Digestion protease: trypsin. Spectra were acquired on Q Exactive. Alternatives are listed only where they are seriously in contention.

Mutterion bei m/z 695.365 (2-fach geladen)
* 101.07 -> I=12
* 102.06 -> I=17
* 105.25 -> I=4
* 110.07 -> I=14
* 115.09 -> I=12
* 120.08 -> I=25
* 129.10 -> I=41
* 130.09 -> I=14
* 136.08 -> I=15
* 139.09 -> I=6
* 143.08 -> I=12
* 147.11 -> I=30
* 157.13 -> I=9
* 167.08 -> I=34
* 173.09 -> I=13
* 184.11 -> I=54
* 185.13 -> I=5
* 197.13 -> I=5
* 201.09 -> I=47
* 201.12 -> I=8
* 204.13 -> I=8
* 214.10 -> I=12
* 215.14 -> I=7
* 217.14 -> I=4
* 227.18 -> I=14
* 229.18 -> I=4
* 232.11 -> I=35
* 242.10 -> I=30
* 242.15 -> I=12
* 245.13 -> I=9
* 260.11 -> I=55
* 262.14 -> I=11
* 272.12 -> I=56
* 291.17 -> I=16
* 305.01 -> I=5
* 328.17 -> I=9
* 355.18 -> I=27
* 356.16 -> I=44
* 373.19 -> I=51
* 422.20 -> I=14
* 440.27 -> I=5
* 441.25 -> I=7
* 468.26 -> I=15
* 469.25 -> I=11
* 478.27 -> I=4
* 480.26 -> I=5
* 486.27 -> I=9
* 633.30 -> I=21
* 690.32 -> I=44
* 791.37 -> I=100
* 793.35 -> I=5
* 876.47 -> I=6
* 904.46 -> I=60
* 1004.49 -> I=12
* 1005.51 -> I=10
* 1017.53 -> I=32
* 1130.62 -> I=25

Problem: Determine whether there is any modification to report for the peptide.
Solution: The answer is no.

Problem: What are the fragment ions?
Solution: 147.11 y1 +K, 204.13 y2 +G, 291.17 y3 +S, 422.20 y4 +M, 633.30 y6 +PN, 690.32 y7 +G, 791.37 y8 +T, 904.46 y9 +I, 1017.53 y10 +L, 1130.62 y11 +L, 260.11 b2 +QM, 373.19 b3 +L, 486.27 b4 +L, 129.10 y1-H2O, 130.09 y1-NH3, 242.10 b2-H2O, 355.18 b3-H2O, 356.16 b3-NH3, 468.26 b4-H2O, 469.25 b4-NH3, 101.07 a1, 232.11 a2, 197.13 IT-H2O internal, 215.14 IT internal, 217.14 ML-CO internal, 227.18 LL internal, 245.13 ML internal

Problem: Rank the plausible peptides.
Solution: QMLLITGPNMSGK (confident, 99%)

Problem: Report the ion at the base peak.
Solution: m/z: 791.37 | Ion: y8 | Description: the last 8 residues (TGPNMSGK), charge 1+